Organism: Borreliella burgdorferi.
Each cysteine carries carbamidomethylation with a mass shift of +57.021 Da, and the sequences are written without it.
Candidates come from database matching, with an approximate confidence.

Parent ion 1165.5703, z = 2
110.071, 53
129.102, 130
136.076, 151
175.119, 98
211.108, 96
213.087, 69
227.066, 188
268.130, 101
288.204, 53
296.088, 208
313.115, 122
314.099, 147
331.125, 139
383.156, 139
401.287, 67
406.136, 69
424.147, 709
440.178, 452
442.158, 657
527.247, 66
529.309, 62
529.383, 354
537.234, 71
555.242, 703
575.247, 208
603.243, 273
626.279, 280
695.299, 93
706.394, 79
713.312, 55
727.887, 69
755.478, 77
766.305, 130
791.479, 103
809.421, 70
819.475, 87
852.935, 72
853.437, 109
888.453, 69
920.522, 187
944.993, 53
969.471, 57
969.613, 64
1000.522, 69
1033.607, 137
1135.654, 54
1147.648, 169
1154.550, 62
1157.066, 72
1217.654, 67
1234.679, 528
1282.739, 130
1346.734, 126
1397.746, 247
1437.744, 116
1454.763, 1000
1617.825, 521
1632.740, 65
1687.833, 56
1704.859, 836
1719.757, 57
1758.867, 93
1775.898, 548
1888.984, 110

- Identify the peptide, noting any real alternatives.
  {"(pyro)-EN(deam)SQLASYGYSNLEFDKLIR": "secure"}

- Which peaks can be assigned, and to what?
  [(136.076, "imm. Y"), (175.119, "y1"), (227.066, "b2"), (288.204, "y2"), (296.088, "b3-H2O"), (313.115, "internal-N(deam)SQ-H2O"), (314.099, "b3"), (331.125, "internal-N(deam)SQ"), (401.287, "y3"), (424.147, "b4-H2O"), (442.158, "b4"), (527.247, "a5"), (529.383, "y4"), (537.234, "b5-H2O"), (555.242, "b5"), (626.279, "b6"), (695.299, "b7-H2O"), (713.312, "b7"), (727.887, "y12++"), (791.479, "y6"), (809.421, "y13++"), (852.935, "y14++"), (853.437, "y14++ isotope"), (888.453, "y15++"), (920.522, "y7"), (944.993, "y16++"), (1033.607, "y8"), (1147.648, "y9"), (1157.066, "precursor-NH3++"), (1217.654, "y10-NH3"), (1234.679, "y10"), (1397.746, "y11"), (1437.744, "y12-NH3"), (1454.763, "y12"), (1617.825, "y13"), (1687.833, "y14-NH3"), (1704.859, "y14"), (1758.867, "y15-NH3"), (1775.898, "y15"), (1888.984, "y16")]